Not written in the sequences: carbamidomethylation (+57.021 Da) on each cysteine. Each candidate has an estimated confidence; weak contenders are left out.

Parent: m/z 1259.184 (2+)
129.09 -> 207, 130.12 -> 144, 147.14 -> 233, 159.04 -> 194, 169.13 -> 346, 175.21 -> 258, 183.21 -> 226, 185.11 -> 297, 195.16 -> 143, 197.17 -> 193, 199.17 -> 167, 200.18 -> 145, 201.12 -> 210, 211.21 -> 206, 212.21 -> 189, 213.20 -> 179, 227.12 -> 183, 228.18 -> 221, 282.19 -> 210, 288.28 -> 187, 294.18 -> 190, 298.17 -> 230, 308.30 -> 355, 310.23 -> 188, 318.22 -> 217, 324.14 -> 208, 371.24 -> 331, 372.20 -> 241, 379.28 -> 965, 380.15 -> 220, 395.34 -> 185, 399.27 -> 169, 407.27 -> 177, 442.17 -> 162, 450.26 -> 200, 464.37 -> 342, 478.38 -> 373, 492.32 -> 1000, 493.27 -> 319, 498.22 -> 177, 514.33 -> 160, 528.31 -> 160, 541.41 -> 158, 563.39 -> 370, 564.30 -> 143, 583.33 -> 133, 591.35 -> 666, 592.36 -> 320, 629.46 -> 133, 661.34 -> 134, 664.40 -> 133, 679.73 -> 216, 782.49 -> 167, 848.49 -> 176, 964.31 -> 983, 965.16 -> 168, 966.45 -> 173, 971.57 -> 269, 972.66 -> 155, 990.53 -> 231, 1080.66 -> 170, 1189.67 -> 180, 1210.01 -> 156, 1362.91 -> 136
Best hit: VPPLALPPEPQDAILGGLTGDAFTK (0.90)
Matched intensity: 36% | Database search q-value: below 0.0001 | Protein match: Formamidase (MSMEI_4264, I7FH52) | Neutral mass: 2516.353 Da
Marked peaks: 147.14: y1, 395.34: y3, 966.45: y10, 964.31: y19(2+), 1210.01: y24(2+), 197.17: b2, 294.18: b3, 407.27: b4, 478.38: b5, 591.35: b6, 129.09: y1-H2O, 169.13: a2, 379.28: a4, 450.26: a5, 563.39: a6 or y5-H2O, 592.36: b6 M+1

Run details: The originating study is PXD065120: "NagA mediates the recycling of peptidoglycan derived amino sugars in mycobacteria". Organism(s): Mycolicibacterium smegmatis. Sample conditions: material: whole cells; medium: Middlebrook 7H9; time: mid-exponential phase (OD600 0.8); genotype: wild type. The digesting enzyme was trypsin. Mass spectrometer: Orbitrap Fusion. The fragment scans are low resolution (about ±0.5 m/z).